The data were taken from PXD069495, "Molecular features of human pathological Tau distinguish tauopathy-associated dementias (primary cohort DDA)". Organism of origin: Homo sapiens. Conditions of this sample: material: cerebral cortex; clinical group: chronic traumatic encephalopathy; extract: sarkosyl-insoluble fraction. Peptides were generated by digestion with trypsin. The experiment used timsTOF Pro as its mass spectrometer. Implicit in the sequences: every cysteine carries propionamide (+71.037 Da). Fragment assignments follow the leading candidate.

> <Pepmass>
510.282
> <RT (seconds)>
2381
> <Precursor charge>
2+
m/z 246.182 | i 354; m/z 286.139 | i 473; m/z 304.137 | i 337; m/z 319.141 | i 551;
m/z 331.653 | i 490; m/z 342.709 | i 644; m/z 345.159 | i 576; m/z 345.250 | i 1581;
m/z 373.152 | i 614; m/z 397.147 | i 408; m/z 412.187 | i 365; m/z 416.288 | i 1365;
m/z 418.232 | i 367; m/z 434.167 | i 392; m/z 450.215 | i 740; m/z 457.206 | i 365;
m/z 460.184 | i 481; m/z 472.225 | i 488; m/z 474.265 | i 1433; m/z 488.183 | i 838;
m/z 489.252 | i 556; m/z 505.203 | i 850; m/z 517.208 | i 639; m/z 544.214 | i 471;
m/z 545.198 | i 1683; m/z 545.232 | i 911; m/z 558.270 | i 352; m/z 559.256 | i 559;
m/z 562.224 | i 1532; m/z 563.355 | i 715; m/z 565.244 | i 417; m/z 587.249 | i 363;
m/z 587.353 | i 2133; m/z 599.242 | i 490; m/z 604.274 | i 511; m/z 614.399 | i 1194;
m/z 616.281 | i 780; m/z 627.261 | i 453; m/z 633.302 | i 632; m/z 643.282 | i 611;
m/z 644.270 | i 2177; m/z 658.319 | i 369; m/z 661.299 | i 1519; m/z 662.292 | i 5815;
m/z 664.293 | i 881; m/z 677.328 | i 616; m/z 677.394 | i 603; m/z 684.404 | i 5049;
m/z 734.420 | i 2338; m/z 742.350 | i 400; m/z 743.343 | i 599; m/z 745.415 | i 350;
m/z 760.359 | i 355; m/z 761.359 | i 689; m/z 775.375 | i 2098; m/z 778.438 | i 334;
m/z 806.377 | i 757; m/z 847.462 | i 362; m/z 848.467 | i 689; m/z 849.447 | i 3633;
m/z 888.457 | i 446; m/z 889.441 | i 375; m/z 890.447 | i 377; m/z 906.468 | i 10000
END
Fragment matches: 246.182: y_2 +VK; 345.250: y_3 +V; 416.288: y_4 +A; 563.355: y_5 +F; 677.394: y_6 +N; 734.420: y_7 +G; 849.447: y_8 +D; 906.468: y_9 +G; 286.139: b_3 +IGD; 457.206: b_5 +GN; 604.274: b_6 +F; 888.457: y_9-H2O; 889.441: y_9-NH3; 587.249: b_6-NH3; 319.141: int GNF; 434.167: int DGNF; 890.447: y_9-NH3+i
First choice: IGDGNFAVVK (firm, 99%)
Share of listed intensity explained: 35%
Precursor neutral mass: 1018.549 Da
Peptide ends: one end was not made by the enzyme
Stretches of unproven order: V9-K10